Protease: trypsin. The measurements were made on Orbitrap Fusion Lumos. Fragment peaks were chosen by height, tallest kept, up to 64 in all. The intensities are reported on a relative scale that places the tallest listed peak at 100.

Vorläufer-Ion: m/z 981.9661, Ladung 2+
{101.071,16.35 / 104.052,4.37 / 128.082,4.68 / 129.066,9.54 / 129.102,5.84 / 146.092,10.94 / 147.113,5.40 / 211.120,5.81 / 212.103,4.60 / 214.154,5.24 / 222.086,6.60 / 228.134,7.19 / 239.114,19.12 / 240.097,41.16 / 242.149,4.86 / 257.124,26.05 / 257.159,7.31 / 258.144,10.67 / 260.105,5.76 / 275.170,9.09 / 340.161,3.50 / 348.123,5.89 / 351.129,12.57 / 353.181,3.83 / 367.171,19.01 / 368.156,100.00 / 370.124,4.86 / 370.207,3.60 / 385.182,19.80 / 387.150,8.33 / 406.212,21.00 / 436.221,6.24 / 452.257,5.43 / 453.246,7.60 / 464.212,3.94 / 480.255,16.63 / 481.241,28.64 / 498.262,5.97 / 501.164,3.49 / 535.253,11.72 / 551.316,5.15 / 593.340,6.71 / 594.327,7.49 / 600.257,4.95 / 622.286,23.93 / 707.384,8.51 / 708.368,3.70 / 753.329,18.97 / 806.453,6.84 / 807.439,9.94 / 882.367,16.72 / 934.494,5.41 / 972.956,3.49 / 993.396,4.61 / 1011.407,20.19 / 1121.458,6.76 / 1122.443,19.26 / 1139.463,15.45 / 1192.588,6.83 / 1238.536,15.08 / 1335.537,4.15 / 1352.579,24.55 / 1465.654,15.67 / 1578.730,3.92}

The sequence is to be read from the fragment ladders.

The uncharged mass of the precursor at m/z 981.9661 (2+) is 1961.918 Da.

Reading the y ions from the C-terminus, with water plus a proton (19.018) as the start:
y1 147.113: +128.095 = K
y2 275.170: +128.057 = Q
y3 406.212: +131.042 = M
y4 535.253: +129.041 = E
y5 622.286: +87.033 = S
y6 753.329: +131.043 = M
y7 882.367: +129.038 = E
y8 1011.407: +129.040 = E
y9 1139.463: +128.056 = Q
y10 1238.536: +99.073 = V
y11 1352.579: +114.043 = N
y12 1465.654: +113.075 = L/I
y13 1578.730: +113.076 = L/I
Taking the last y ion from MH+ leaves 384.19 = a gap that this step does not resolve

b-ion series, N-terminus onward, starting at 1.007 (a proton):
b2 257.124: +256.117 = maybe Q + Q
b3 385.182: +128.058 = Q
b4 498.262: +113.080 = L/I

The steps fix [256.117 Da]QLLNVQEEMSEMQK, where a mass stands for residues that they leave open. Any L could be I.

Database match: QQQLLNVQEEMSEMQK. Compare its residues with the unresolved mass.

QQ accounts for the 256.117 gap (calc. 256.117).
The whole peptide comes to 1961.919 Da, against 1961.918 measured.

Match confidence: 99%
Fragment assignments: a1+ at 101.071; Imm-M at 104.052; y1-H2O+ at 129.102; y1+ at 147.113; internal-QL-CO at 214.154; internal-LN at 228.134; b2-H2O+ at 239.114; b2-NH3+ at 240.097; internal-QL at 242.149; b2+ at 257.124; y2-H2O+ at 257.159; y2-NH3+ at 258.144; internal-MQ at 260.105; y2+ at 275.170; internal-EMS at 348.123; b3-H2O+ at 367.171; b3-NH3+ at 368.156; internal-QQL at 370.207; b3+ at 385.182; internal-QEE at 387.150; y3+ at 406.212; b4-H2O+ at 480.255; b4-NH3+ at 481.241; b4+ at 498.262; y4+ at 535.253; b5-H2O+ at 593.340; b5-NH3+ at 594.327; y5+ at 622.286; b6-H2O+ at 707.384; b6-NH3+ at 708.368; y6+ at 753.329; b7-H2O+ at 806.453; b7-NH3+ at 807.439; y7+ at 882.367; parent-H2O++ at 972.956; y8-H2O+ at 993.396; y8+ at 1011.407; y9-H2O+ at 1121.458; y9-NH3+ at 1122.443; y9+ at 1139.463; b10-H2O+ at 1192.588; y10+ at 1238.536; y11-NH3+ at 1335.537; y11+ at 1352.579; y12+ at 1465.654; y13+ at 1578.730